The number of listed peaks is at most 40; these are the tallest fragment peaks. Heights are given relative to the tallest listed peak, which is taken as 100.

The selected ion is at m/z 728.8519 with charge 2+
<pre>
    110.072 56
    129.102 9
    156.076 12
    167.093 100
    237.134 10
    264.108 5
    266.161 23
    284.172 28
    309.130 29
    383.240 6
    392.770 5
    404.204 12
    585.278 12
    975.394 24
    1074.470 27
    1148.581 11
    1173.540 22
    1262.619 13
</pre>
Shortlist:
  H(+57.02)NLYTC(+57.02)EVVHK (60%)
  (+57.02)-HNLYTC(+57.02)EVVHK (30%)
The peaks do not settle the modification site.
Neutral mass: 1455.689 Da
Ion assignments, taking the likeliest candidate: 167.09 (a_1+), 110.07 (imm(H)), 309.13 (b_2+), 284.17 (y_2+), 1074.47 (b_8+), 975.39 (b_7+), 266.16 (y_2-H2O+), 1173.54 (b_9+), 1262.62 (y_10+), 585.28 (b_4+), 404.20 (b_3-H2O+), 1148.58 (y_9+), 237.13 (internal VH), 129.10 (y_1-H2O+), 383.24 (y_3+)

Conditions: Sample origin: Rattus norvegicus. Conditions of this sample: method: nanoLC-MS/MS, data-dependent acquisition, label-free. The proteins had been digested by trypsin.